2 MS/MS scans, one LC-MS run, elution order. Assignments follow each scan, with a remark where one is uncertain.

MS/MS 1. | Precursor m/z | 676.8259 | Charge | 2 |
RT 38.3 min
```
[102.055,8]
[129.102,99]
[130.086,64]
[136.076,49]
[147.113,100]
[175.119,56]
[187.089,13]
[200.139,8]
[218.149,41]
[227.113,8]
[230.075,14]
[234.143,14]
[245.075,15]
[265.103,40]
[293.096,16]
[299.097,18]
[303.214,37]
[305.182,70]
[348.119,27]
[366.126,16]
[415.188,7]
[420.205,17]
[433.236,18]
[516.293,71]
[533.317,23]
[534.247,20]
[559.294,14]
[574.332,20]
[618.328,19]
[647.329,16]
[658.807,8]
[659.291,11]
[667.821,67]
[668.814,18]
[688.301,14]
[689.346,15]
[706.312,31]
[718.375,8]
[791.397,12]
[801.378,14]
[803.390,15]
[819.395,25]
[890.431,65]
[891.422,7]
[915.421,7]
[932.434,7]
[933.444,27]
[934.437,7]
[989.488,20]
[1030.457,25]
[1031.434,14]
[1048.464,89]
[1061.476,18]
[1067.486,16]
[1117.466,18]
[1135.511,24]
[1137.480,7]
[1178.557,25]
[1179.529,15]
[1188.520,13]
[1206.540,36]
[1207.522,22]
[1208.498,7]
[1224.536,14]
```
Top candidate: (ac)-SREYQLNDSAK
ID confidence: tentative
Identified fragments: 147.113 = y1 +K | 218.149 = y2 +A | 305.182 = y3 +S | 420.205 = y4 +D | 534.247 = y5 +N | 647.329 = y6 +L | 1067.486 = y9 +EYQ | 415.188 = b3 +(ac)-SRE | 706.312 = b5 +YQ | 819.395 = b6 +L | 933.444 = b7 +N | 1048.464 = b8 +D | 1135.511 = b9 +S | 1206.540 = b10 +A | 129.102 = y1-H2O | 130.086 = y1-NH3 | 200.139 = y2-H2O | 688.301 = b5-H2O | 801.378 = b6-H2O | 915.421 = b7-H2O | 1030.457 = b8-H2O | 1031.434 = b8-NH3 | 1188.520 = b10-H2O | 102.055 = a1 | 791.397 = a6 | 667.821 = p-H2O++ | 230.075 = internal ND | 136.076 = imm(Y)

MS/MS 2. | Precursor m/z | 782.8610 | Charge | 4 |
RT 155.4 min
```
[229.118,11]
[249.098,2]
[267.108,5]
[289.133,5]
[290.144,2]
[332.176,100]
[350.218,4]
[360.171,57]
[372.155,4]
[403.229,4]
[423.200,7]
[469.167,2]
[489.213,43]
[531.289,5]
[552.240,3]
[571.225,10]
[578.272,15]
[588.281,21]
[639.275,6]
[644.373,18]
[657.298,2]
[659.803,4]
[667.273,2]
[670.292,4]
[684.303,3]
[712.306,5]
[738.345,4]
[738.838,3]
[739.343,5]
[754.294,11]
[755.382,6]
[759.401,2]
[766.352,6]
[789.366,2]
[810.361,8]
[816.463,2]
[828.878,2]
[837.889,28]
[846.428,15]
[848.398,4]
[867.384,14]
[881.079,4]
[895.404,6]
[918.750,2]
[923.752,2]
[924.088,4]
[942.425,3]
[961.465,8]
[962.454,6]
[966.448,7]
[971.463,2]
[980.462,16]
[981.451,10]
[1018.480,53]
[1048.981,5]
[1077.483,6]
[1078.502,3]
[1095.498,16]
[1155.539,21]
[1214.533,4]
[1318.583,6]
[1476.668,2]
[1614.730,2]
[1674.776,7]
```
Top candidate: (+26)-FWEVISDEHGIDPTGTYHGDSDLQLDR
ID confidence: fairly confident
Species: Mus musculus
Identified fragments: 290.144 = y2 +DR | 403.229 = y3 +L | 531.289 = y4 +Q | 644.373 = y5 +L | 759.401 = y6 +D | 846.428 = y7 +S | 961.465 = y8 +D | 1018.480 = y9 +G | 1155.539 = y10 +H | 578.272 = y10++ | 659.803 = y11++ +Y | 1476.668 = y13 +GT | 738.838 = y13++ | 789.366 = y14++ +T | 1674.776 = y15 +P | 837.889 = y15++ | 895.404 = y16++ +D | 980.462 = y18++ +GI | 1048.981 = y19++ +H | 1214.533 = y22++ +SDE | 923.752 = y25+++ +EVI | 360.171 = b2 +(+26)-FW | 489.213 = b3 +E | 588.281 = b4 +V | 828.878 = y15-H2O++ | 332.176 = a2 | 229.118 = internal EV | 249.098 = internal EH-H2O | 267.108 = internal EH | 423.200 = internal HGID | 469.167 = internal SDEH | 657.298 = internal PTGTYH | 739.343 = y13++ isotope | 924.088 = y25+++ isotope

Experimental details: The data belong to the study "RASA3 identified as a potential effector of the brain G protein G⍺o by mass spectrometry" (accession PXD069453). The material is from Mus musculus. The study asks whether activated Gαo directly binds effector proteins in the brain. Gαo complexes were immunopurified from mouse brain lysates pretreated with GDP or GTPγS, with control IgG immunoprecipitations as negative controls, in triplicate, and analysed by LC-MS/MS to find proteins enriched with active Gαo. The enzyme used for digestion was trypsin. The spectra were recorded on Q Exactive Plus.